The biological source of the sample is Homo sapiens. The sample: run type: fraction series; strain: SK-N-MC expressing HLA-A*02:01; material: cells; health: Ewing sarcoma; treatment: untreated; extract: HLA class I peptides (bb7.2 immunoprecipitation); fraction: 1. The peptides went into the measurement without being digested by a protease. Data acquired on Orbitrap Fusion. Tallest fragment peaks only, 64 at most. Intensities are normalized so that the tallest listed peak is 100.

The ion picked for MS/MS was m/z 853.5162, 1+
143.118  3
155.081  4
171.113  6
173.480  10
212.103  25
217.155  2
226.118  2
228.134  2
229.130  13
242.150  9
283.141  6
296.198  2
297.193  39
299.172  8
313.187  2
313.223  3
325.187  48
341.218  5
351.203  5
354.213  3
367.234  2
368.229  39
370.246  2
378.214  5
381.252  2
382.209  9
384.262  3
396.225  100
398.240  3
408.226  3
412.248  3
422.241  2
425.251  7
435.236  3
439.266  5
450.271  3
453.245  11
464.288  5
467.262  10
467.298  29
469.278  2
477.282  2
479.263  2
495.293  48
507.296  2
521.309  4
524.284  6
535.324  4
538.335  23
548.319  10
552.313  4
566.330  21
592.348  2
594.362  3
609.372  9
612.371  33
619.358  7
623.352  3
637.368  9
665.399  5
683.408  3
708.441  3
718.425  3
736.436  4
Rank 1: GLAPGGLAVV
Estimated confidence: almost certain, 99%
Calculated monoisotopic mass: 852.5069 Da
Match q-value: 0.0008
Protein: Protein Wiz (WIZ, O95785)
Protein positions: 1482-1491
Residues the ladder does not order: G1-L2, P4-G5
Marked peaks:
217.155: y2+
612.371: y7+
683.408: y8+
171.113: b2+
242.150: b3+
396.225: b5+
453.245: b6+
566.330: b7+
637.368: b8+
736.436: b9+
378.214: b5-H2O+
435.236: b6-H2O+
548.319: b7-H2O+
619.358: b8-H2O+
718.425: b9-H2O+
143.118: a2+
368.229: a5+
425.251: a6+
538.335: a7+
609.372: a8+
708.441: a9+
212.103: internal PGG
226.118: internal APG
228.134: internal GGL
283.141: internal APGG
299.172: internal GGLA
325.187: internal PGGL
341.218: internal GLAV
495.293: internal PGGLAV